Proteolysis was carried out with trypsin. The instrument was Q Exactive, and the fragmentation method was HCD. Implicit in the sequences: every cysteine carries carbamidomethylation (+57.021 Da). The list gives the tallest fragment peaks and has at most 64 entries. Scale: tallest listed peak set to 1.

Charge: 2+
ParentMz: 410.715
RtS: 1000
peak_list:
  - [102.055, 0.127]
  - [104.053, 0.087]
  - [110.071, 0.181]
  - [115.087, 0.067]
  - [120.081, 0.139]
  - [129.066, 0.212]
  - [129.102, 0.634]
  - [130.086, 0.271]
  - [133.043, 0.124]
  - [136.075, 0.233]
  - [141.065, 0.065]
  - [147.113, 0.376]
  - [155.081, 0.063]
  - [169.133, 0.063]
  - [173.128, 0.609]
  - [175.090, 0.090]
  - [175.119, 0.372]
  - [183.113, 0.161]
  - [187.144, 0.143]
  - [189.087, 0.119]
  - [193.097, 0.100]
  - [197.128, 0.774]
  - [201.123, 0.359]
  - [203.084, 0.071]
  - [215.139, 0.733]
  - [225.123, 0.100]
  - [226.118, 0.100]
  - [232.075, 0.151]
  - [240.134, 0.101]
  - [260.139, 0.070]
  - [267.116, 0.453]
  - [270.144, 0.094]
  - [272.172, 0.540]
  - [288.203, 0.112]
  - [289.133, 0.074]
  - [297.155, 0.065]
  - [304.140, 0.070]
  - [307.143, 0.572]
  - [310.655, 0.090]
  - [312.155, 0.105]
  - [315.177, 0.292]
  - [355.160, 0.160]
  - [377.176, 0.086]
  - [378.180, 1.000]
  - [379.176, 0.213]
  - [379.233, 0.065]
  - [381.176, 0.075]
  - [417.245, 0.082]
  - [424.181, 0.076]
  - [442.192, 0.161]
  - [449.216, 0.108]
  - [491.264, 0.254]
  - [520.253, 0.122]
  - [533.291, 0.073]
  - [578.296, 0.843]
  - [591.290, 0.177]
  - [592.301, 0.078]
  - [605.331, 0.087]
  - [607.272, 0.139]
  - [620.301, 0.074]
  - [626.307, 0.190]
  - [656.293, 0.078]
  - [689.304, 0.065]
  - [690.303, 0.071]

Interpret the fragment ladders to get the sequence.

Precursor m/z 410.715, charge 2+, neutral mass 819.415 Da.

y series from the C-terminal end, starting value H2O + H+ (19.018):
y1 147.113: +128.095 = K
y2 307.143: +160.030 = C(+57.02)
y3 378.180: +71.037 = A
y4 491.264: +113.084 = L/I
y5 578.296: +87.032 = S
Gap from the last y ion to MH+: 242.13 = a gap (could be E + L/I, or K + N, in either order)

Together the steps give [242.13 Da]SLACK, with each open stretch written as its mass. L = Leu or Ile.

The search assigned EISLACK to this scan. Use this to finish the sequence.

EI accounts for the 242.13 gap (calc. 242.127).
Whole peptide: calculated 819.416 Da, measured 819.415.

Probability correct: 99%
What each peak is: 147.11 (y1+ +K); 307.14 (y2+ +C); 378.18 (y3+ +A); 491.26 (y4+ +L); 578.30 (y5+ +S); 129.10 (y1-H2O+); 130.09 (y1-NH3+); 289.13 (y2-H2O+); 225.12 (b2-H2O+); 312.16 (b3-H2O+); 102.06 (a1+); 215.14 (a2+); 133.04 (imm(C(cam)))